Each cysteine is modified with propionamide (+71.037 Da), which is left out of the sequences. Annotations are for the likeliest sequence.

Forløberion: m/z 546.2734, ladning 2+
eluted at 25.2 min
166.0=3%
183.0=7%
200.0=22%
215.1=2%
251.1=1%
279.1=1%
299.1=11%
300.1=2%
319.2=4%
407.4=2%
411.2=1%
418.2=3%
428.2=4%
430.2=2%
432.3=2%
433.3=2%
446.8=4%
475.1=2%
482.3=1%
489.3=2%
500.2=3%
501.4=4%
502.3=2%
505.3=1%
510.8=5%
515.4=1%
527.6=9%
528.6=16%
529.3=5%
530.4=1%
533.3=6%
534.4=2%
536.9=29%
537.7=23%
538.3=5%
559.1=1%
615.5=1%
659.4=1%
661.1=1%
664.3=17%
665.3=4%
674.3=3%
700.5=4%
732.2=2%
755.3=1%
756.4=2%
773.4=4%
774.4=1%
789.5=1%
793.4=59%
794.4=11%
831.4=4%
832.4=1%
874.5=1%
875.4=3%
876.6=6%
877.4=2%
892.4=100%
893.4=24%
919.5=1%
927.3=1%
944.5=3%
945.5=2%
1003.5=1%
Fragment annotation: {"y3": 319.2, "y4": 418.2, "y5": 533.3, "y6": 664.3, "y7": 793.4, "y8": 892.4, "y8++": 446.8, "y9++": 510.8, "b2": 200.0, "b3": 299.1, "b4": 428.2, "b6": 674.3, "b7": 773.4, "y8-NH3": 875.4, "b2-NH3": 183.0, "parent-H2O++": 536.9, "y5 M+1": 534.4, "y6 M+1": 665.3, "b7 M+1": 774.4, "y7 M+1": 794.4, "y8 M+1": 893.4}
Call: AQVEMDVTAK 0.99
Mods: none
Elemental formula: C45H78N12O17S
Monoisotopic mass: 1090.5329 Da
Error: -0.6 ppm

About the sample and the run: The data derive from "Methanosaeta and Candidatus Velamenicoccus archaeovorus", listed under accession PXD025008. Sample conditions: run type: fraction series; organism: Methanosaeta and Candidatus Velamenicoccus archaeovorus (enrichment culture); material: cells; medium: methanogenic medium with limonene as carbon source; extract: 10 000 S pellet (10kS cells); fraction: gel slice 04. For digestion, trypsin was used. Spectra were recorded on LTQ Orbitrap Velos using CID fragmentation. Expect fragment mass errors of up to 0.5 m/z.